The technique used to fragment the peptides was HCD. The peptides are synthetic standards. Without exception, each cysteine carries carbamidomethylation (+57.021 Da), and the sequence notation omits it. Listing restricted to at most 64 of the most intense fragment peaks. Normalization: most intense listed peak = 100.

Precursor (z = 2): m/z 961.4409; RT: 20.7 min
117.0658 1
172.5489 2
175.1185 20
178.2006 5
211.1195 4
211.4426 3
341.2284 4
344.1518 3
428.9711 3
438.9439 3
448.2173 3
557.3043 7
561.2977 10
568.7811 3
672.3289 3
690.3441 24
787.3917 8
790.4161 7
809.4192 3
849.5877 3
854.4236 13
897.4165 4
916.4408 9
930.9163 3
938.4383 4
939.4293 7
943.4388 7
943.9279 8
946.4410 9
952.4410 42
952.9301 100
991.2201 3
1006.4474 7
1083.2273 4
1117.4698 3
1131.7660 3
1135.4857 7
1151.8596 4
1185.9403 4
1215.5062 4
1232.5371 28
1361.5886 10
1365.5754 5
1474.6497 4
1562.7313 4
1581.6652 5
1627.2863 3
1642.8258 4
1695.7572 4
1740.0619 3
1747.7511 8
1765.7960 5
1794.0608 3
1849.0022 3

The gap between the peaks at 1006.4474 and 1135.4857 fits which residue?
Measured gap 129.0383 versus residue mass 129.0426: a match to glutamate (E).

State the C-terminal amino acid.
Arginine [R].

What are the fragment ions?
175.1185 y(1), 211.1195 b(2)-17, 341.2284 b(3), 344.1518 y(3)-17, 448.2173 y(4), 557.3043 b(5), 561.2977 y(5), 672.3289 y(6)-18, 690.3441 y(6), 787.3917 b(7), 916.4408 b(8), 952.4410 p-18^2, 952.9301 p-17^2, 1006.4474 y(9), 1117.4698 y(10)-18, 1135.4857 y(10), 1215.5062 b(11)-17, 1232.5371 b(11), 1361.5886 b(12), 1365.5754 y(12), 1474.6497 b(13), 1581.6652 y(14), 1747.7511 b(16), 1765.7960 y(16)

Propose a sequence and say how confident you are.
RAISETEENSDELSGER, confident